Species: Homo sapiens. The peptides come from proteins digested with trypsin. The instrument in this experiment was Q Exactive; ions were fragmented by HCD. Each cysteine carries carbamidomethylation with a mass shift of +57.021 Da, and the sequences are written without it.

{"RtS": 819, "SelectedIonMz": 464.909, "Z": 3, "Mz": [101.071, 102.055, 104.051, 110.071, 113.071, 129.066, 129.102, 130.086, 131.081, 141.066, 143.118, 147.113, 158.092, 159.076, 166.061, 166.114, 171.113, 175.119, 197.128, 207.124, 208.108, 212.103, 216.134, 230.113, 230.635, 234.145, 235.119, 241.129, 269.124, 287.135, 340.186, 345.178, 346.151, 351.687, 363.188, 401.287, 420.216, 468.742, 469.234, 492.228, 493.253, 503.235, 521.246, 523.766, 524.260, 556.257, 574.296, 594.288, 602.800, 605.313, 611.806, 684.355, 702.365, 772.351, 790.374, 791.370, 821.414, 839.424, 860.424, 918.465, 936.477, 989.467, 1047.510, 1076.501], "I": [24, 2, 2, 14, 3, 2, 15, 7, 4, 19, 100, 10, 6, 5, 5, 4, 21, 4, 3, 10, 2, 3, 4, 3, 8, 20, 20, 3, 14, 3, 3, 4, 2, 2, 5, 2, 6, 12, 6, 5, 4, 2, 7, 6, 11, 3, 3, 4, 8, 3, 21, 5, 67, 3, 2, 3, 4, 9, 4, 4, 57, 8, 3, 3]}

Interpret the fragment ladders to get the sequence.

The precursor's neutral mass is 1391.705 Da, given m/z 464.909 and charge 3+.

From a start of water plus a proton (19.018), the y ions read from the C-terminal end:
y1 147.113: +128.095 = K
y2 234.145: +87.032 = S
y3 363.188: +129.043 = E
y4 492.228: +129.040 = E
y5 605.313: +113.085 = L/I
y6 702.365: +97.052 = P
y7 839.424: +137.059 = H
y8 936.477: +97.053 = P
How far from the last y ion to MH+? 456.24 = a gap, left open

These singly charged ions give only part of the sequence: <gap 456.24>PHPLEESK. Mass does not tell L from I, so L stands for either.

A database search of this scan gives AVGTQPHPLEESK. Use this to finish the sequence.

- AVGTQ: calculated 456.233, observed 456.24
Peptide mass: 1391.704 Da (calculated).

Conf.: 0.99
Peaks accounted for: a2 at 143.118, y6 at 702.365, y8 at 936.477, immonium Q at 101.071, y11++ at 611.806, b2 at 171.113, int(PH) at 235.119, y2 at 234.145, int(GT-H2O) at 141.066, y1-H2O at 129.102, int(GTQ-H2O) at 269.124, immonium H at 110.071, y8++ at 468.742, y9-NH3++ at 524.260, y1 at 147.113, int(PH-CO) at 207.124, y7 at 839.424, y11-H2O++ at 602.800, y1-NH3 at 130.086, y9-H2O++ at 523.766, y7++ at 420.216, y6-H2O at 684.355, int(GT) at 159.076, y4 at 492.228, y3 at 363.188, y7-H2O at 821.414, y3-H2O at 345.178, y8-H2O at 918.465, int(GT-CO) at 131.081, y2-H2O at 216.134, y5 at 605.313, int(GTQ) at 287.135, y9-NH3 at 1047.510, int(TQ) at 230.113, int(PLE) at 340.186, int(TQ-H2O) at 212.103, int(PLEES) at 556.257, y10-H2O++ at 574.296, y6++ at 351.687, immonium E at 102.055